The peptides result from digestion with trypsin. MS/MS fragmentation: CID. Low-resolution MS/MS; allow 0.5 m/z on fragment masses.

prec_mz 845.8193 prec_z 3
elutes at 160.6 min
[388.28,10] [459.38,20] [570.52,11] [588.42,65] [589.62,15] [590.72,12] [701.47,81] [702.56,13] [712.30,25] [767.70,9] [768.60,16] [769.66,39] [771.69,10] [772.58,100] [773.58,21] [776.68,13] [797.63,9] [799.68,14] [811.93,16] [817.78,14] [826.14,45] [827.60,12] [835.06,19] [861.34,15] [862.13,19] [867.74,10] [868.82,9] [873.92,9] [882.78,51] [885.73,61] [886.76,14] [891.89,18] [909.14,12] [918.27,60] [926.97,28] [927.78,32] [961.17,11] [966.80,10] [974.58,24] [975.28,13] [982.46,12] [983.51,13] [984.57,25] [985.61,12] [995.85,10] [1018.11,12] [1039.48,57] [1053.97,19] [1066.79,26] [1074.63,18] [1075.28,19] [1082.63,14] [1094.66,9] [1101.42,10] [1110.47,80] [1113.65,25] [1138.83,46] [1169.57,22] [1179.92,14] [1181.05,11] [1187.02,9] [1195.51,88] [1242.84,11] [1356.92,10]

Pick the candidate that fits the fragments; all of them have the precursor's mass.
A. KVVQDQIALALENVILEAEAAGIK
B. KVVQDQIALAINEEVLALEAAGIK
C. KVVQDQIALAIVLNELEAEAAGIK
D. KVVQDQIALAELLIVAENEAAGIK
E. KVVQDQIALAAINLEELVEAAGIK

Candidate B: KVVQDQIALAINEEVLALEAAGIK.

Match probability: 99%
Assignments: y4 388.28, y5 459.38, b5 or y6-18 570.52, y6 588.42, y6 isotope 589.62, y7 701.47, y7 isotope 702.56, b13^2 712.30, b14-18^2 767.70, y8 772.58, y8 isotope 773.58, b14^2 776.68, b15^2 826.14, y16^2 827.60, b16^2 or b8 882.78, y9 885.73, y9 isotope 886.76, b17-18^2 909.14, b17^2 918.27, b18^2 or y19-18^2 974.58, y19^2 983.51, y10 984.57, y10 isotope 985.61, b9 995.85, b19^2 1039.48, b10 1066.79, b20^2 1074.63, b21-18^2 1101.42, b21^2 1110.47, y11 1113.65, b22^2 1138.83, b11 1179.92, b11 isotope 1181.05, b23^2 1195.51, y12 1242.84, y13 1356.92